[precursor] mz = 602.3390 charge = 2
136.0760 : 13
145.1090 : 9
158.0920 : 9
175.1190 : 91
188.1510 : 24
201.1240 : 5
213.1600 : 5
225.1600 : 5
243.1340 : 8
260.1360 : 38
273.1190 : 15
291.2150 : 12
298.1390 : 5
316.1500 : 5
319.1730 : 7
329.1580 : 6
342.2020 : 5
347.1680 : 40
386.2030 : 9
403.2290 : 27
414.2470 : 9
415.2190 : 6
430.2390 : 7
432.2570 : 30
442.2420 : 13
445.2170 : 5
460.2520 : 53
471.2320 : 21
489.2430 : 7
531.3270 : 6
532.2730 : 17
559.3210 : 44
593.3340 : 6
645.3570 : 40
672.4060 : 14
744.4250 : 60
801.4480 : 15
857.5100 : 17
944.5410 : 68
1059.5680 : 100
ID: [iTRAQ4plex]-DSIVLELDR, probability 0.99
Modified residues: an iTRAQ 4-plex tag on the N-terminus | Monoisotopic mass: 1202.6629 Da | Matched intensity: 75% | Backbone bonds with an ion: 7 of 8 | Source protein: Coatomer subunit epsilon (Cope, O89079) | Protein positions: 98-106 | Neutral mass: 1202.663 Da
Marked peaks: 175.12 y1; 403.23 y3; 532.27 y4; 645.36 y5; 744.43 y6; 857.51 y7; 944.54 y8; 260.14 b1; 347.17 b2; 460.25 b3; 559.32 b4; 672.41 b5; 801.45 b6; 158.09 y1-17; 273.12 y2-17; 386.20 y3-17; 329.16 b2-18; 442.24 b3-18; 319.17 a2; 432.26 a3; 531.33 a4; 593.33 precursor-18^2+; 201.12 internal SI; 213.16 internal IV; 243.13 internal LE; 342.20 internal VLE; 145.11 intact tag

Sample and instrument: Organism(s): Mus musculus. Cleaved with trypsin. The spectra were recorded on Q Exactive.